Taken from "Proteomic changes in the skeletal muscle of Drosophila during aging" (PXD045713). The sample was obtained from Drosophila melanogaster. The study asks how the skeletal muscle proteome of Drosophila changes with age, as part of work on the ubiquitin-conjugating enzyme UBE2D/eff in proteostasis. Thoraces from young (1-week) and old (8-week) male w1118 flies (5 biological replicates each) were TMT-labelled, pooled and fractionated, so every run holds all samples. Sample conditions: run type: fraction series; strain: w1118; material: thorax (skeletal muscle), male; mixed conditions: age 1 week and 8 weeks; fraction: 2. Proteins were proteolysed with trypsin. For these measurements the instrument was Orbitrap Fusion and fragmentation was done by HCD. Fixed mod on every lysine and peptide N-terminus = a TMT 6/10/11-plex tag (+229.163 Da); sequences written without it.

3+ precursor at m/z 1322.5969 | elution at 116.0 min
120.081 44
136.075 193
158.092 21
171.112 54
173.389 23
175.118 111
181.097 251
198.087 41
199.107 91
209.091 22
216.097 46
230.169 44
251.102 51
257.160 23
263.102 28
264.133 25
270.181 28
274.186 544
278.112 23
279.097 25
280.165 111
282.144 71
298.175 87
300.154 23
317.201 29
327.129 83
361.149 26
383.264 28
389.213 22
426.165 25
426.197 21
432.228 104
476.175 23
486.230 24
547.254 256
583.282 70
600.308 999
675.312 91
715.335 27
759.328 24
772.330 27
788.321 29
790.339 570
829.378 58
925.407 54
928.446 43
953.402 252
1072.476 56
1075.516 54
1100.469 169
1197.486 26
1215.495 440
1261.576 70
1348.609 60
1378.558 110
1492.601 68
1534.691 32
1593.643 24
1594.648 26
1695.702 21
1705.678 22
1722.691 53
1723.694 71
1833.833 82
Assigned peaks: y1 +R 175.118, y2 +V 274.186, y3 +D 389.213, y5 +PN 600.308, y6 +D 715.335, y7 +N 829.378, y8 +V 928.446, y9 +F 1075.516, y11 +GE 1261.576, y12 +S 1348.609, y13 +W 1534.691, y16 +PTT 1833.833, b1 +S 317.201, b2 +D 432.228, b3 +D 547.254, b4 +Q 675.312, b5 +D 790.339, b6 +Y 953.402, b7 +F 1100.469, b8 +D 1215.495, b9 +Y 1378.558, b10 +N 1492.601, b11 +T 1593.643, b12 +E 1722.691, y1-17 158.092, y2-17 257.160, y4-17 486.230, y5-17 583.282, y13-17^2 759.328, b5-18 772.330, b8-18 1197.486, b12-17 1705.678, a6 925.407, a7 1072.476, PT-28 internal 171.112, PT-18 internal 181.097, NT-18 internal 198.087, PT internal 199.107, NT internal 216.097, DY-28 internal 251.102, FD internal 263.102, YN internal 278.112, DY internal 279.097, PTV-18 internal 280.165, PTT-18 internal 282.144, PTV internal 298.175, PTT internal 300.154, NDP internal 327.129, DYF internal 426.165, VNDP internal 426.197, imm. F 120.081, imm. Y 136.075, tag ion 230.169, b11 iso1 1594.648, b12 iso1 1723.694
Peptide: SDDQDYFDYNTEPTVLPTTWSGEFVNDPNDVR [secure, 99%]
Modifications: only the fixed ones; Molecular formula: C172[13C]4H250N41[15N]O63; Monoisotopic mass: 3964.7754 Da; Mass error: -1.7 ppm; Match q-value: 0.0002; From protein: GEO02102p1 (CG13335, Q8IH23); Residues: 80-111; Taxon: Drosophila melanogaster